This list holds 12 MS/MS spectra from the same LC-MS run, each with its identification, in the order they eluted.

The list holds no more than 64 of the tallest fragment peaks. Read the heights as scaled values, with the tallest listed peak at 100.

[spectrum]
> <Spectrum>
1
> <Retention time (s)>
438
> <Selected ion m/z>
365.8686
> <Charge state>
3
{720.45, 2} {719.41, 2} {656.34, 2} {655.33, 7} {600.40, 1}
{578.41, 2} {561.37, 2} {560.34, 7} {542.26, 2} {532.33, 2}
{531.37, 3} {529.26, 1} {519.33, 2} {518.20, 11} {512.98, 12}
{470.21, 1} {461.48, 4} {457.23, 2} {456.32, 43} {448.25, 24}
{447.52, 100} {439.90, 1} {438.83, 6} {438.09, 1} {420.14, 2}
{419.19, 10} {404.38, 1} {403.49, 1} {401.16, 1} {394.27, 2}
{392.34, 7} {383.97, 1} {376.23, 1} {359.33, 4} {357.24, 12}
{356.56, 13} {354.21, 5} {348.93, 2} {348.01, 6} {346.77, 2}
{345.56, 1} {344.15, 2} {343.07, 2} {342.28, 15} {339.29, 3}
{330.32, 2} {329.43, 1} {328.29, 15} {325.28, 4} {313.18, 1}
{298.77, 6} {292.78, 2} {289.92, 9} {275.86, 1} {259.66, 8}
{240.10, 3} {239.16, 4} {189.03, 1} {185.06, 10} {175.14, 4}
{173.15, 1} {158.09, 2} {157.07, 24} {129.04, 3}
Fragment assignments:
456.32,y7^2+
157.07,a2 or y1-H2O
328.29,y5^2+
342.28,y8^3+
512.98,y8^2+
518.20,y4
419.19,y3
185.06,b2
289.92,b5^2+
259.66,y4^2+
560.34,b5-H2O
655.33,y5
392.34,y6^2+
175.14,y1
339.29,b6^2+
656.34,y5 isotope
519.33,y4 isotope
420.14,y3 isotope
561.37,b5-H2O isotope
Ranking:
1) AIQKHVEDR [high, 99%]
Precursor error: +0.7 ppm
Matched intensity: 44%
Organism: Bacillus subtilis

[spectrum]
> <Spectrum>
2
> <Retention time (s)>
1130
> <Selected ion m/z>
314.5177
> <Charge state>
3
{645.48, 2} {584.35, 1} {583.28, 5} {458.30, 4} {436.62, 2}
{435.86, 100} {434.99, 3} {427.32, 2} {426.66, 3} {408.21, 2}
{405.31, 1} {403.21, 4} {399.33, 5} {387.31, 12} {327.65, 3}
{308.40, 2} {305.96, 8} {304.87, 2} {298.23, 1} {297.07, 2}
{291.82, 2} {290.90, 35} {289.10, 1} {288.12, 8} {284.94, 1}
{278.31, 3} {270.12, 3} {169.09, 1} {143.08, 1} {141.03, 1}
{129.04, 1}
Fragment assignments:
435.86,y7^2+
290.90,y7^3+
387.31,y6^2+
288.12,y2
403.21,y3
327.65,b6^2+
645.48,y5
Ranking:
1) APKLEDLR [high, 99%]
Precursor error: -3.1 ppm
Matched intensity: 74%
Organism: Bacillus subtilis

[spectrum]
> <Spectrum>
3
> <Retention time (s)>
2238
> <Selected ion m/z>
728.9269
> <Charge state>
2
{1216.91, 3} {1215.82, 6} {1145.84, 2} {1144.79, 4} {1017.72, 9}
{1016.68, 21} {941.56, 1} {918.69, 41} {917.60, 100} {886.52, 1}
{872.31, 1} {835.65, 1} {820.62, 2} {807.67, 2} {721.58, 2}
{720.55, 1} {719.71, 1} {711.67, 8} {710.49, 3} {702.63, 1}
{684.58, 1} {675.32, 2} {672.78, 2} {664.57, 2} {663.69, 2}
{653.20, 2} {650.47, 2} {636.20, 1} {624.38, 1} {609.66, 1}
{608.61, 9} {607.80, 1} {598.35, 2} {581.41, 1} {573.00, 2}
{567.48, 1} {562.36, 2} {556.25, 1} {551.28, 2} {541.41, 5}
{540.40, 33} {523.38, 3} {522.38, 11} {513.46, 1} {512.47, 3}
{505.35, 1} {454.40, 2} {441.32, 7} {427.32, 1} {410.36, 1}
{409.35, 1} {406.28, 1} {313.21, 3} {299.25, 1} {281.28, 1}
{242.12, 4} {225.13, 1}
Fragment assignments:
917.60,y9
918.69,y9 isotope
540.40,b5
1016.68,y10
522.38,b5-H2O
608.61,y12^2+
1017.72,y10 isotope
441.32,b4
1215.82,y12
541.41,b5 isotope
1144.79,y11
242.12,b2
313.21,b3
1216.91,y12 isotope
512.47,a5
1145.84,y11 isotope
Ranking:
1) LQAKVPGLVAAFSR [fairly high, 90%]
Precursor error: -11.6 ppm
Matched intensity: 79%
Organism: Bacillus subtilis

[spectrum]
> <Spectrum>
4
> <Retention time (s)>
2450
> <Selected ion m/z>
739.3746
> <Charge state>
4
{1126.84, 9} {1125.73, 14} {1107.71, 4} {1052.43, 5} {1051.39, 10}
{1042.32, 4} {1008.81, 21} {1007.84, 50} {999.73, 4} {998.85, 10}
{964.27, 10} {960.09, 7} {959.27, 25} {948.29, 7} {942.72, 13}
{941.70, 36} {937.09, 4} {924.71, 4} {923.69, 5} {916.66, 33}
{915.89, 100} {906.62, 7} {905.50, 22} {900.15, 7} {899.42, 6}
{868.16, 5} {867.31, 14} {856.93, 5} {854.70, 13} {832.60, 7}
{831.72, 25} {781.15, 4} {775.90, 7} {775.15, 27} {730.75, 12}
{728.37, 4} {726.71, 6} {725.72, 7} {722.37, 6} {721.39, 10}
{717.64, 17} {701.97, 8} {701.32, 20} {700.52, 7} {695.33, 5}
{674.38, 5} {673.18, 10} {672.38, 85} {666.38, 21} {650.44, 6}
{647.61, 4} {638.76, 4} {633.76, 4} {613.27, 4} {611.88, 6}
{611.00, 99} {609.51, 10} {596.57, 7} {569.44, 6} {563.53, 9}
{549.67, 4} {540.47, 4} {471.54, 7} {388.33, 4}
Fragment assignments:
915.89,y17^2+
611.00,y17^3+
672.38,y19^3+
1007.84,y19^2+
941.70,b8
775.15,y14^2+
959.27,y18^2+
831.72,y15^2+
905.50,y25^3+
701.32,y20^3+
717.64,y13^2+
867.31,y16^2+
1125.73,b10
942.72,b8 isotope
854.70,b7
609.51,y11^2+
998.85,y19-H2O^2+
1051.39,y20^2+
563.53,b10^2+
1126.84,b10 isotope
725.72,b6
596.57,b5
923.69,b8-H2O
388.33,y4
Ranking:
1) LQKLLEESPSPALDSEIREQMGDAAVK [fairly high, 90%]
Precursor error: -12.6 ppm
Matched intensity: 68%
Organism: Bacillus subtilis

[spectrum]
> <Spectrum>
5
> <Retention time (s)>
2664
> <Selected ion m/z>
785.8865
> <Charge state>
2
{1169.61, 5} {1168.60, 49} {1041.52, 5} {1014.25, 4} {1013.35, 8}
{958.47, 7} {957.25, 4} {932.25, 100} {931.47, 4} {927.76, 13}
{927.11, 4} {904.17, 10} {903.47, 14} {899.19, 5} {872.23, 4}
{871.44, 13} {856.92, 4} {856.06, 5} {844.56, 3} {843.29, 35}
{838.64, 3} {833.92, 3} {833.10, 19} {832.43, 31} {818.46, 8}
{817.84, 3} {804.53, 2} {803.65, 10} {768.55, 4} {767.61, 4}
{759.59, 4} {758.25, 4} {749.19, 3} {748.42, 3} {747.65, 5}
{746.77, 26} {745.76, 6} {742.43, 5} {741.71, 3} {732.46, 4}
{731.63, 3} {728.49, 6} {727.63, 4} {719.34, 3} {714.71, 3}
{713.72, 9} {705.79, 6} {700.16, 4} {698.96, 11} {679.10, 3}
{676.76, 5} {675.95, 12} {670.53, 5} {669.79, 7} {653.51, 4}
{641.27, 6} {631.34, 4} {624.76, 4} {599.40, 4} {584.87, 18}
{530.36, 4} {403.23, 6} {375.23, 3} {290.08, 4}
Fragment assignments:
1168.60,y10
843.29,y7
584.87,y10^2+
958.47,y8
403.23,b4
728.49,b7
1169.61,y10 isotope
1041.52,b10
530.36,y4
631.34,y5
375.23,a4
Ranking:
1) AAFLPIDPDTPEER [high, 99%]
Precursor error: -5.8 ppm
Matched intensity: 25%
Organism: Bacillus subtilis

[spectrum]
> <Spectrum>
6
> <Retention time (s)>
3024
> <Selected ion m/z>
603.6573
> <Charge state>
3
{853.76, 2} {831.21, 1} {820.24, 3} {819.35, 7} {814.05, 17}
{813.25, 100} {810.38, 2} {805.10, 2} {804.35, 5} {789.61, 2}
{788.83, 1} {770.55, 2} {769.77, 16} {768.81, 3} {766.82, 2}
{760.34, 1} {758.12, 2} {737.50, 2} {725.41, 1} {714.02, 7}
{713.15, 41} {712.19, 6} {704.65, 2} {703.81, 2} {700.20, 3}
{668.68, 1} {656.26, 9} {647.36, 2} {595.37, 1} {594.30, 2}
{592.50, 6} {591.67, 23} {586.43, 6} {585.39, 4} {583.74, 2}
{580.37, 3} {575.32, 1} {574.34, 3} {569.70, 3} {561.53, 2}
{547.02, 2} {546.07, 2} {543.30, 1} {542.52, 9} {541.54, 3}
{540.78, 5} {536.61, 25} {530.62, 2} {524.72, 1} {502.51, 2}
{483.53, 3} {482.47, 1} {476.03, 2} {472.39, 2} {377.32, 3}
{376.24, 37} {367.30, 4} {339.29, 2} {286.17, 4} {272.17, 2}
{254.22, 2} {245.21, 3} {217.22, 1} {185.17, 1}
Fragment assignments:
813.25,y14^2+
713.15,y12^2+
591.67,y10^2+
769.77,y13^2+
542.52,y14^3+
656.26,y11^2+
540.78,y9^2+
367.30,b4-H2O
483.53,y8^2+
Ranking:
1) ALSLNETDGFMKLITR [high, 99%]
Precursor error: -0.1 ppm
Matched intensity: 50%
Organism: Bacillus subtilis

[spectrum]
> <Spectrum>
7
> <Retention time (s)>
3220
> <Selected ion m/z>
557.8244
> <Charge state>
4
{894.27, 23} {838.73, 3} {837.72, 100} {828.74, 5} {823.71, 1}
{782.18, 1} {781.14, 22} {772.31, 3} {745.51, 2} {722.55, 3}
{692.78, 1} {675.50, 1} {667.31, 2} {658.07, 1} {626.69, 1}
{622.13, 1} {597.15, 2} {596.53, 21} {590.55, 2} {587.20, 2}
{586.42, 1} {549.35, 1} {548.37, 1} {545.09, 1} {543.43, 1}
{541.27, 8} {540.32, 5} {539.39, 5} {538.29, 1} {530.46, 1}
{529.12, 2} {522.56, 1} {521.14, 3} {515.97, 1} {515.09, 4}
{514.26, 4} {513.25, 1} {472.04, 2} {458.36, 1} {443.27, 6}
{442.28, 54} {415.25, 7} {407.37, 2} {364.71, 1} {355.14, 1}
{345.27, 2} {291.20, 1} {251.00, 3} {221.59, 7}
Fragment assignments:
837.72,b16^2+
442.28,y4
894.27,b17^2+
781.14,b15^2+
221.59,y4^2+
443.27,y4 isotope
521.14,b15^3+
722.55,y7-NH3
Ranking:
1) SVHEPLQTGIKAIDALIPIGR [fairly high, 90%]
Precursor error: -0.2 ppm
Matched intensity: 66%
Organism: Bacillus subtilis

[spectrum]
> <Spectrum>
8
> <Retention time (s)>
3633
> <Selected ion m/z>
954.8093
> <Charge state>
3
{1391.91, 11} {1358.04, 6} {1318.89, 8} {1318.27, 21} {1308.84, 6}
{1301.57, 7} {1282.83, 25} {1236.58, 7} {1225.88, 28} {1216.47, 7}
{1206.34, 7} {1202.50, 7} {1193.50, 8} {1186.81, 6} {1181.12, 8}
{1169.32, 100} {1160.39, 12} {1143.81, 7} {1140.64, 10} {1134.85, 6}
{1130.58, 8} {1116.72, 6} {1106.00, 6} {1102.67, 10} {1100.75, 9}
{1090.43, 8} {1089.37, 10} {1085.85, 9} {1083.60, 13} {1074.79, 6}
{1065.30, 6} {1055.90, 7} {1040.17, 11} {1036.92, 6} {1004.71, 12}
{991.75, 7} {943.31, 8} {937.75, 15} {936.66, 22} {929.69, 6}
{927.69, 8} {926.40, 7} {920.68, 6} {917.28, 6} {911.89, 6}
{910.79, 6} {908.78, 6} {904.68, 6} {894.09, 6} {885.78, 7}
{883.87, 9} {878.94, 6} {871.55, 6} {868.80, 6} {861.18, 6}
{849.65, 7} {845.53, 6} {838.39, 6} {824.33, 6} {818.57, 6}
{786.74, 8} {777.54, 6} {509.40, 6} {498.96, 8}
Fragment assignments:
1169.32,y21^2+
1225.88,y22^2+
1282.83,y23^2+
1318.27,y24^2+
1083.60,y19^2+
1004.71,y17^2+
1040.17,y18^2+
1391.91,y11
1140.64,y20^2+
777.54,y6
904.68,y15^2+
861.18,y14^2+
838.39,b9-NH3
Ranking:
1) INANIGNSAVTSSIEEEVEKMTWAIR [fairly high, 90%]
Precursor error: -5.9 ppm
Matched intensity: 40%
Organism: Bacillus subtilis

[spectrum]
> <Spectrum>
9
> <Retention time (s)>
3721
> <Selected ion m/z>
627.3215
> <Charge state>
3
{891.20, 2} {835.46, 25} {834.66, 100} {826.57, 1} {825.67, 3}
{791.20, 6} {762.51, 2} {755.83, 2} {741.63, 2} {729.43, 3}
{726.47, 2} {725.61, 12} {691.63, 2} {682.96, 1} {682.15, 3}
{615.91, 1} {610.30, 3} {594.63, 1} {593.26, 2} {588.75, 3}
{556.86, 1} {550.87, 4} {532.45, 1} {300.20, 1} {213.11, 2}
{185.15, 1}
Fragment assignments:
834.66,y15^2+
725.61,y13^2+
791.20,y14^2+
682.15,y12^2+
213.11,b2
891.20,y16^2+
Ranking:
1) VISMSDAINEAMKLAMR [fairly high, 90%]
Precursor error: +3.2 ppm
Matched intensity: 67%
Organism: Bacillus subtilis

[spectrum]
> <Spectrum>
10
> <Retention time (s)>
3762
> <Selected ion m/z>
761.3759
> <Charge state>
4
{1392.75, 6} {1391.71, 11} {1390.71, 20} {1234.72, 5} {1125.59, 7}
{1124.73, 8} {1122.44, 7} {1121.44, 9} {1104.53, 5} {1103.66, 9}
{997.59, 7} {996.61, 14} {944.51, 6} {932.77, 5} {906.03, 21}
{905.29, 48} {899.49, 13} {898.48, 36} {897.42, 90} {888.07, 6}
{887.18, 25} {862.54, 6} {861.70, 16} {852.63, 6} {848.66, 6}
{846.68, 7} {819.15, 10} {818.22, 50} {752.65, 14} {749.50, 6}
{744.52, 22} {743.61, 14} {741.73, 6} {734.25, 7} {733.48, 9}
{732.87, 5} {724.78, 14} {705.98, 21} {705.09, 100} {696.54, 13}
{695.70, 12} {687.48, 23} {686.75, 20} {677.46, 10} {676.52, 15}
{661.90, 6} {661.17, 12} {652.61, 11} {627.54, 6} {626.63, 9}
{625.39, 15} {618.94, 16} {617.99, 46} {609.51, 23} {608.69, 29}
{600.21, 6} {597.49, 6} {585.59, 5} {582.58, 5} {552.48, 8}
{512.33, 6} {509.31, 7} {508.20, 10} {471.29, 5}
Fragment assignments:
705.09,b12^2+ or y12^2+
897.42,y7
818.22,y14^2+ or b14^2+
905.29,y16^2+
617.99,b10^2+
898.48,y7 isotope
887.18,b16-H2O^2+
1390.71,y12-H2O or b12-H2O
861.70,y15^2+
676.52,y11^2+
996.61,y8
752.65,b13-H2O^2+ or y13-H2O^2+
661.17,b11^2+
508.20,y13^3+
1121.44,b9
1124.73,y9
997.59,y8 isotope
846.68,b15^2+
1122.44,b9 isotope
1125.59,y9 isotope
600.21,b5
471.29,b4
Ranking:
1) (pyro)-QLMDEYEKTLSSIIGVQQVPEEETHR [high, 99%]
Precursor error: +3.1 ppm
Matched intensity: 55%
Organism: Bacillus subtilis

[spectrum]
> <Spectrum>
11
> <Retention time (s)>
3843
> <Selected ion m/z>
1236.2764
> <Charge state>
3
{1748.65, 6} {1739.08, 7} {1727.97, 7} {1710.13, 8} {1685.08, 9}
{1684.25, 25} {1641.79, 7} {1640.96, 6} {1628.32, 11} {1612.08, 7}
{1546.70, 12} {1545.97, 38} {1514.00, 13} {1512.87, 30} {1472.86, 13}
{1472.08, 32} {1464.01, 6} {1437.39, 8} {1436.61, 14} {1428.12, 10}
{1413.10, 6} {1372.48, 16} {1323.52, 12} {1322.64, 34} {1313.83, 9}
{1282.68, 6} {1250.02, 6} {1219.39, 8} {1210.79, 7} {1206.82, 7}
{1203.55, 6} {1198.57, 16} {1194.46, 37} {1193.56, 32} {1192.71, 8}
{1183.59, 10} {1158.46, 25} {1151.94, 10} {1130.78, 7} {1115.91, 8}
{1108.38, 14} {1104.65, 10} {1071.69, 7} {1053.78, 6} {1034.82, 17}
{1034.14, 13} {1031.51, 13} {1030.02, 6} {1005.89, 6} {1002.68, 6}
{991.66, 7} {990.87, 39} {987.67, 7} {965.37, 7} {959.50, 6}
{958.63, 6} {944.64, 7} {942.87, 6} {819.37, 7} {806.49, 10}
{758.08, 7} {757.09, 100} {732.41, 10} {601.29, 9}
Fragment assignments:
757.09,y14^2+
990.87,y19^2+
1322.64,y25^2+
1472.08,y28^2+
1193.56,b10 or y23^2+
1512.87,y14
1684.25,y31^2+
1158.46,y22^2+
1198.57,y33^3+
1436.61,y27^2+
1514.00,y14 isotope
1031.51,y9
1034.14,y20^2+
732.41,y6
806.49,y15^2+
601.29,b5-NH3
965.37,b8
1130.78,y10
944.64,y8
1727.97,b15
1641.79,b14 isotope
819.37,b7-NH3
1748.65,y32^2+
1640.96,b14
Ranking:
1) NPENYFAEVEQATFSPGTLVPGIDVSPDKMLQGR [fairly high, 90%]
Precursor error: +2.4 ppm
Matched intensity: 54%
Organism: Bacillus subtilis

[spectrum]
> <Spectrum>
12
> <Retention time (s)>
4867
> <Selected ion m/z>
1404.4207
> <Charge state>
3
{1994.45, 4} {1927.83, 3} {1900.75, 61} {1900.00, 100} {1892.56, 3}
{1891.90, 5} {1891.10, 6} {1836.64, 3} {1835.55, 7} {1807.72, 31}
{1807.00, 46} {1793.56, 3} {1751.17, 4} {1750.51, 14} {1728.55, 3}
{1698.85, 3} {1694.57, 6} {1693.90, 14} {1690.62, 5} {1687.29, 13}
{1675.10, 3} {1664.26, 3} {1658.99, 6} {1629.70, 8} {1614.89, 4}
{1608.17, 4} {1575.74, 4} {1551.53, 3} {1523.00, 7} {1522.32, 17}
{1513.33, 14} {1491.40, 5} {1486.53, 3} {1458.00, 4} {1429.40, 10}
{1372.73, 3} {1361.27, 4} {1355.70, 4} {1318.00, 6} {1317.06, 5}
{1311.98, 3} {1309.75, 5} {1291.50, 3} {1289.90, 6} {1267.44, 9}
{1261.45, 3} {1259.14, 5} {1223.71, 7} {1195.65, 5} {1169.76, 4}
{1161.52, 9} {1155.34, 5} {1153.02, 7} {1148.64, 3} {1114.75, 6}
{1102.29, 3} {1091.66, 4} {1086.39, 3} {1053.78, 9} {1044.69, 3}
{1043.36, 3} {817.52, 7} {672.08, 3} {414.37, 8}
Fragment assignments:
1900.00,b35^2+
1053.78,y20^2+ or b19^2+
414.37,y4
817.52,b8
1355.70,y13
1575.74,y29^2+
1458.00,b14
1169.76,y11
1148.64,b11
1102.29,b20^2+
Ranking:
1) ITAPHTPVPFSPVLEDQYLPTPDKIVSVTLELLGEPALN [fairly high, 90%]
Precursor error: -1.2 ppm
Matched intensity: 26%
Organism: Bacillus subtilis

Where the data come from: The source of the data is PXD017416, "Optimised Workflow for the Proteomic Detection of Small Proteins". Species sampled: Bacillus subtilis subsp. subtilis str. 168. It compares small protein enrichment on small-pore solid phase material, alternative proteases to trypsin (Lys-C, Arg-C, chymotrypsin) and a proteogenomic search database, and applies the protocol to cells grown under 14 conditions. Sample details: strain: 168 trp+; material: cells (intracellular proteins); extract: Arg-C digest; method: LTQ Orbitrap Elite, CID. Peptides were produced with trypsin as the protease. These are CID spectra. Low-resolution MS/MS; allow 0.5 m/z on fragment masses.